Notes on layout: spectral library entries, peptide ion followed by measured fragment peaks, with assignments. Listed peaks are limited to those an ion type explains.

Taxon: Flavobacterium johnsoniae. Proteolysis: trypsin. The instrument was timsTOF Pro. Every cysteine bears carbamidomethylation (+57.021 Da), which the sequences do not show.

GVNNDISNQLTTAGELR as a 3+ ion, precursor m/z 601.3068
288.201 | 97 (y(2))
385.180 | 68 (b(4))
443.225 | 67 (int. ISNQ)
474.267 | 300 (y(4))
500.208 | 98 (b(5))
545.305 | 277 (y(5))
586.305 | 49 (y(11)-H2O++)
613.292 | 68 (b(6))
628.341 | 96 (y(6)-H2O)
643.352 | 64 (y(12)-NH3++)
646.353 | 683 (y(6))
700.329 | 61 (b(7))
700.358 | 75 (y(13)-H2O++)
747.401 | 999 (y(7))
842.476 | 45 (y(8)-H2O)
860.483 | 269 (y(8))
925.407 | 48 (b(9)-NH3)
971.533 | 42 (y(9)-NH3)
1156.572 | 43 (b(11))
Est. probability: 99%

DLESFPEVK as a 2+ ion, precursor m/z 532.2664
227.101 | 66 (int. PE)
340.152 | 33 (b(3)-H2O)
358.158 | 100 (b(3))
427.181 | 20 (b(4)-H2O)
445.188 | 87 (b(4))
472.276 | 542 (y(4))
601.328 | 102 (y(5)-H2O)
619.346 | 240 (y(5))
706.377 | 958 (y(6))
817.414 | 236 (y(7)-H2O)
818.342 | 35 (b(7))
818.394 | 93 (y(7)-NH3)
835.419 | 999 (y(7))
917.414 | 62 (b(8))
948.498 | 58 (y(8))
Est. probability: 99%

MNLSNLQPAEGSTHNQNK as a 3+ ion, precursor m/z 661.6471
229.064 | 149 (b(2)-NH3)
246.086 | 252 (b(2))
341.166 | 64 (b(3)-H2O)
342.152 | 116 (b(3)-NH3)
389.212 | 116 (y(3))
542.243 | 75 (b(5)-H2O)
560.248 | 70 (b(5))
591.778 | 792 (y(11)++)
640.323 | 61 (y(5))
646.792 | 211 (y(12)-H2O++)
647.304 | 215 (y(12)-NH3++)
656.312 | 173 (b(6)-NH3)
703.841 | 86 (y(13)-NH3++)
801.403 | 48 (b(7))
811.372 | 61 (y(7)-NH3)
869.429 | 24 (y(16)++)
885.401 | 184 (y(8))
1085.504 | 107 (y(10))
1164.556 | 33 (y(11)-H2O)
1182.570 | 420 (y(11))
1310.615 | 83 (y(12))
1624.767 | 999 (y(15))
Est. probability: 99%